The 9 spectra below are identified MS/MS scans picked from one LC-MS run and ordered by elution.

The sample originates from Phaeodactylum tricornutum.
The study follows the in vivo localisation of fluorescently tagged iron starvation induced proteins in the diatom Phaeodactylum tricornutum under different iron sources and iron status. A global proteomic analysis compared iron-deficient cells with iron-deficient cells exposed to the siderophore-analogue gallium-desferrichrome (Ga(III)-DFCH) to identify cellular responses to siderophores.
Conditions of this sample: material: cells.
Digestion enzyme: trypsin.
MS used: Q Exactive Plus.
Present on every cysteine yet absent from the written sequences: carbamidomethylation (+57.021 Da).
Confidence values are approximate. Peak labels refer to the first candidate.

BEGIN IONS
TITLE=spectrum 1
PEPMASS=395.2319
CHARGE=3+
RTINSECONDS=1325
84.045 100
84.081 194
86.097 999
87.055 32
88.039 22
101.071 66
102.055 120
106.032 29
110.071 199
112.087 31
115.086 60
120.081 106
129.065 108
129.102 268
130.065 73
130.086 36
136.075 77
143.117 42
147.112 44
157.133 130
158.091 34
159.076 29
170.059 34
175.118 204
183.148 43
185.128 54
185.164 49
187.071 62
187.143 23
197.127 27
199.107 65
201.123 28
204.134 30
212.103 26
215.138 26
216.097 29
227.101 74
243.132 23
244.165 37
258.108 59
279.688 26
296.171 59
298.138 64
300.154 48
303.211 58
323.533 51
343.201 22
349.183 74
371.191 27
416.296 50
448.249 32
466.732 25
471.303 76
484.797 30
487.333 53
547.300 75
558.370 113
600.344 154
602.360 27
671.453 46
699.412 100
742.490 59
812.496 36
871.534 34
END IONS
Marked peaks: 175.12 y(1); 303.21 y(2); 416.30 y(3); 487.33 y(4); 558.37 y(5); 279.69 y(5)++; 671.45 y(6); 742.49 y(7); 871.53 y(8); 484.80 y(9)++; 323.53 y(9)+++; 129.07 b(2); 216.10 b(3); 158.09 y(1)-NH3; 101.07 a(2); 298.14 internal PEA; 84.05 immonium E-H2O; 84.08 immonium K-NH3; 86.10 immonium L/I; 102.06 immonium E; 112.09 immonium R-NH3
Ranking:
1. AGSPEAIAAIKR (99%)
Theoretical neutral mass: 1182.6721 Da | Intensity explained: 49% | Species: Phaeodactylum tricornutum | Residues the ladder does not order: A1-G2

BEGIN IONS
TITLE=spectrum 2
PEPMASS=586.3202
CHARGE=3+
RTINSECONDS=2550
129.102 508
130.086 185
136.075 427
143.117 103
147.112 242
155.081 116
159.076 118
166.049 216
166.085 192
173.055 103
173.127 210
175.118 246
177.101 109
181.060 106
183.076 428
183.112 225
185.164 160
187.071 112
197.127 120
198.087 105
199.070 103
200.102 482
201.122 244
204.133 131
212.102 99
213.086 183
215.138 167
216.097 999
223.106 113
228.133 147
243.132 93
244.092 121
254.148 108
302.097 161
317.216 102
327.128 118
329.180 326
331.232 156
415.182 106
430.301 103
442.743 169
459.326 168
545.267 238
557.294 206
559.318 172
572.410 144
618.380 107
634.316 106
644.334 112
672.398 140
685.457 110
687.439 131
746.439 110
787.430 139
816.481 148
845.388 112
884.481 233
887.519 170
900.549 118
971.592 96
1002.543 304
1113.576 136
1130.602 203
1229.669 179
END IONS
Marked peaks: 147.11 y(1); 331.23 y(3); 459.33 y(4); 572.41 y(5); 687.44 y(6); 816.48 y(7); 887.52 y(8); 1002.54 y(9); 1130.60 y(10); 1229.67 y(11); 200.10 b(2); 129.10 y(1)-H2O; 130.09 y(1)-NH3; 1113.58 y(10)-NH3; 557.29 y(10)-NH3++; 183.08 b(2)-NH3; 329.18 internal SQI
Ranking:
1. AQSQIVQDAEDIKALK (99%)
Theoretical neutral mass: 1755.9367 Da | Intensity explained: 35% | Species: Phaeodactylum tricornutum | Residues the ladder does not order: A1-Q2, S3-I5, A14-L15

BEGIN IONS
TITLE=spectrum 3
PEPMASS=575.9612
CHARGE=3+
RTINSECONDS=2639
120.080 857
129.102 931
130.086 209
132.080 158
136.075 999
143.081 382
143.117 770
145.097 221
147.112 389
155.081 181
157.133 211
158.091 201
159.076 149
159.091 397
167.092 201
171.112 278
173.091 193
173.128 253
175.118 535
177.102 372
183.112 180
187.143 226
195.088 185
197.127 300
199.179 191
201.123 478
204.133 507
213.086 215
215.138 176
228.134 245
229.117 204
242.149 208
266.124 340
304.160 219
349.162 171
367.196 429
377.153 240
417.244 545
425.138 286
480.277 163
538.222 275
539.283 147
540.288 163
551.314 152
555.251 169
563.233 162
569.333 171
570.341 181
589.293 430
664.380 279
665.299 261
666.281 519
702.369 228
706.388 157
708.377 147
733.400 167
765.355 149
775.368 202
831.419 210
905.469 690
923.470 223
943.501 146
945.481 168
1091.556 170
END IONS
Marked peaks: 147.11 y(1); 204.13 y(2); 367.20 y(3); 480.28 y(4); 551.31 y(5); 905.47 y(9); 1091.56 y(10); 143.08 b(2); 242.15 b(3); 129.10 y(1)-H2O; 130.09 y(1)-NH3; 266.12 internal AGH; 539.28 internal PDAAAL; 136.08 immonium Y; 159.09 immonium W
Ranking:
1. AAVQAGHWPDAAALYGK (99%)
Theoretical neutral mass: 1724.8635 Da | Intensity explained: 32% | Species: Phaeodactylum tricornutum | Residues the ladder does not order: Q4-H7, P9-A12

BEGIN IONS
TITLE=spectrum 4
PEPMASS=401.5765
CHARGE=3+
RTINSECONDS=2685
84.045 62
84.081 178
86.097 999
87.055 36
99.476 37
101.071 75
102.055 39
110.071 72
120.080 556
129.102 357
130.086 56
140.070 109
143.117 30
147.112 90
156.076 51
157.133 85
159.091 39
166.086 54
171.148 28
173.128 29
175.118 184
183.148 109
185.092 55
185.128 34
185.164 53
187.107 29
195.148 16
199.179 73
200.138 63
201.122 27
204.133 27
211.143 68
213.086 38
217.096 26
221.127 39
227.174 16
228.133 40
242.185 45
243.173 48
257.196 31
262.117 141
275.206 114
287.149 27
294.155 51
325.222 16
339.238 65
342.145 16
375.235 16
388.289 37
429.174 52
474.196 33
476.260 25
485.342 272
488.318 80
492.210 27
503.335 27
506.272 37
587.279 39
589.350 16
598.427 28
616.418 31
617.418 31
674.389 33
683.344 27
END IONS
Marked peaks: 147.11 y(1); 275.21 y(2); 388.29 y(3); 485.34 y(4); 243.17 y(4)++; 598.43 y(5); 492.21 b(4); 129.10 y(1)-H2O; 130.09 y(1)-NH3; 257.20 y(2)-H2O; 213.09 b(2)-H2O; 474.20 b(4)-H2O; 587.28 b(5)-H2O; 102.06 a(1); 183.15 internal LP-CO; 199.18 internal LL-CO; 200.14 internal NL-CO; 211.14 internal LP; 227.17 internal LL; 228.13 internal NL; 242.19 internal LK; 262.12 internal FN; 339.24 internal PLK; 84.05 immonium E-H2O; 84.08 immonium K-NH3; 86.10 immonium L/I; 87.06 immonium N; 120.08 immonium F
Ranking:
1. ETFNLLPLKK (99%)
Theoretical neutral mass: 1201.7071 Da | Intensity explained: 70% | Species: Phaeodactylum tricornutum | Residues the ladder does not order: E1-N4

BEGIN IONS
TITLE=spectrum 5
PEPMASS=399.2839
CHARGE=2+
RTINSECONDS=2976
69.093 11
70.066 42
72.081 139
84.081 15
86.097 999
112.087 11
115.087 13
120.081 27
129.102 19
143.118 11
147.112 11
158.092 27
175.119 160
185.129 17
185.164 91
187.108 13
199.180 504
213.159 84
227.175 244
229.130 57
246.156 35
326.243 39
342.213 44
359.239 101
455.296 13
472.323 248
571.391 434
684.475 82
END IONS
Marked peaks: 175.12 y(1); 246.16 y(2); 359.24 y(3); 472.32 y(4); 571.39 y(5); 684.48 y(6); 227.18 b(2); 326.24 b(3); 158.09 y(1)-NH3; 229.13 y(2)-NH3; 342.21 y(3)-NH3; 455.30 y(4)-NH3; 199.18 a(2); 185.13 internal LA; 185.16 internal LV-CO; 213.16 internal LV; 72.08 immonium V; 86.10 immonium L/I; 112.09 immonium R-NH3
Ranking:
1. LLVLLAR (99%)
Theoretical neutral mass: 796.5535 Da | Intensity explained: 95% | Species: Phaeodactylum tricornutum | Residues the ladder does not order: none

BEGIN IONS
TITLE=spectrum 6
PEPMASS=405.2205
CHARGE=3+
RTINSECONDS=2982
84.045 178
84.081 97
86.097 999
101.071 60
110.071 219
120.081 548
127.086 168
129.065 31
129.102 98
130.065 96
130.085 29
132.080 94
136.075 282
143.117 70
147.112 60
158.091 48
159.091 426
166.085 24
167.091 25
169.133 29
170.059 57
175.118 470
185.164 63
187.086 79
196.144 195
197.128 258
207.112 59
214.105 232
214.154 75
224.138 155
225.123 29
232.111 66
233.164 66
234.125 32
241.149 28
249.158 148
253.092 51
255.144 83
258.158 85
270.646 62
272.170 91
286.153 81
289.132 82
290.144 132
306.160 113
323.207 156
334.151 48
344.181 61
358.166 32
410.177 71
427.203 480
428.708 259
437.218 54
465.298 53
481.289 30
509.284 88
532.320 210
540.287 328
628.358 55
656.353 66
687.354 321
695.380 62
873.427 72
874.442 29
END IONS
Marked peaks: 175.12 y(1); 290.14 y(2); 427.20 y(3); 214.11 y(3)++; 540.29 y(4); 270.65 y(4)++; 687.35 y(5); 344.18 y(5)++; 873.43 y(6); 437.22 y(6)++; 158.09 y(1)-NH3; 410.18 y(3)-NH3; 428.71 y(6)-NH3++; 224.14 b(2)-H2O; 225.12 b(2)-NH3; 323.21 b(3)-H2O; 509.28 b(4)-H2O; 656.35 b(5)-H2O; 101.07 a(1); 214.15 a(2); 253.09 internal HD; 258.16 internal VW-CO; 286.15 internal VW; 306.16 internal WF-CO; 334.15 internal WF; 84.05 immonium Q-NH3; 86.10 immonium L/I; 110.07 immonium H; 120.08 immonium F; 159.09 immonium W
Ranking:
1. QLVWFIHDR (99%)
Theoretical neutral mass: 1212.6404 Da | Intensity explained: 67% | Species: Phaeodactylum tricornutum | Residues the ladder does not order: Q1-V3

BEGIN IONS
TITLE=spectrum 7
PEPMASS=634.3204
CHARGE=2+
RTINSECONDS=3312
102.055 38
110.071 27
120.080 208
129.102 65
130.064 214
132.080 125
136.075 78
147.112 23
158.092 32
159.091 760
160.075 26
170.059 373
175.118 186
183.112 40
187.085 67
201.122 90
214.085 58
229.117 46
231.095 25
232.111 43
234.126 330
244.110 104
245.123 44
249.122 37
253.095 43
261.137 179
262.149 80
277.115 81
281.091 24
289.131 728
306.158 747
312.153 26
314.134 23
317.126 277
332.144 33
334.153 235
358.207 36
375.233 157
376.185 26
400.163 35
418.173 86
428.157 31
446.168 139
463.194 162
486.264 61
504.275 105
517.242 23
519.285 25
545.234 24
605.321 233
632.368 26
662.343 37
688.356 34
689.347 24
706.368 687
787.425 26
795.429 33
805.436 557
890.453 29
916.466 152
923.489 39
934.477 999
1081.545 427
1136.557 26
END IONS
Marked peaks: 175.12 y(1); 262.15 y(2); 375.23 y(3); 504.28 y(4); 605.32 y(5); 706.37 y(6); 805.44 y(7); 934.48 y(8); 1081.55 y(9); 334.15 b(2); 463.19 b(3); 158.09 y(1)-NH3; 245.12 y(2)-NH3; 358.21 y(3)-NH3; 486.26 y(4)-H2O; 688.36 y(6)-H2O; 689.35 y(6)-NH3; 787.43 y(7)-H2O; 916.47 y(8)-H2O; 306.16 a(2); 183.11 internal VT-H2O; 201.12 internal VT; 229.12 internal EV; 231.10 internal TE; 249.12 internal FE-CO; 277.12 internal FE; 314.13 internal TTE-H2O; 332.14 internal TTE; 376.19 internal FEV; 102.06 immonium E; 120.08 immonium F; 159.09 immonium W
Ranking:
1. WFEVTTELSR (99%)
Theoretical neutral mass: 1266.6245 Da | Intensity explained: 66% | Species: Phaeodactylum tricornutum | Residues the ladder does not order: none
Further peaks fit a co-eluting peptide: DDLGAYLAVSSR (2+), giving 519.29 y(5); 632.37 y(6); 795.43 y(7); 923.49 y(9)

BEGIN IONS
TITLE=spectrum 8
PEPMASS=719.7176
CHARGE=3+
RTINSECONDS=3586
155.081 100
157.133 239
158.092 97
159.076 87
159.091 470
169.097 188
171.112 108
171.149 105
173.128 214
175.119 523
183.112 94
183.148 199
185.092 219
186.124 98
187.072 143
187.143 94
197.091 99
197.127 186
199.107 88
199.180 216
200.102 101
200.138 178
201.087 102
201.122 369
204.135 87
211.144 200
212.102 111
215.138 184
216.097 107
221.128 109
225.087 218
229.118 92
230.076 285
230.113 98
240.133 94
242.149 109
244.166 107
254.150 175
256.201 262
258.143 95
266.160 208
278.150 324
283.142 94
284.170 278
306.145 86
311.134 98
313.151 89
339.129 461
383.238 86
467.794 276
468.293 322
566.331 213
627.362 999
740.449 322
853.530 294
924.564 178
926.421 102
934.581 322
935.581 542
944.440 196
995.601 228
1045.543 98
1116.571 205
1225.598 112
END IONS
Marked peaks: 284.17 y(2); 383.24 y(3); 627.36 y(5); 740.45 y(6); 853.53 y(7); 924.56 y(8); 995.60 y(9); 258.14 b(2); 944.44 b(9); 266.16 y(2)-H2O; 240.13 b(2)-H2O; 185.09 b(3)-H2O++; 926.42 b(9)-H2O; 212.10 internal GAT-H2O; 230.11 internal GAT
Ranking:
1. EKEQAEGATFAAALLPFVHK (90%)
Theoretical neutral mass: 2156.1266 Da | Intensity explained: 27% | Species: Phaeodactylum tricornutum | Residues the ladder does not order: E1-K2, E3-T9, F10-A11, P16-F17, H19-K20

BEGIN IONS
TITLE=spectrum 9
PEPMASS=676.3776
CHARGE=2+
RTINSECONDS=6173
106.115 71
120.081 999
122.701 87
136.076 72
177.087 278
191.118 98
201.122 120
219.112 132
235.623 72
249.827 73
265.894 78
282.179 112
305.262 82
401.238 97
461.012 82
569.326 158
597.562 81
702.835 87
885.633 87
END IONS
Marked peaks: 177.09 y(2); 201.12 b(2); 401.24 b(4); 282.18 b(3)-H2O; 569.33 b(6)-H2O; 191.12 internal FA-CO; 219.11 internal FA; 120.08 immonium F
Ranking:
1. LSVTSVIQSLFAS (90%)
Theoretical neutral mass: 1350.7395 Da | Intensity explained: 70% | Species: Phaeodactylum tricornutum | Residues the ladder does not order: L1-S2, V3-T4, S5-F11, A12-S13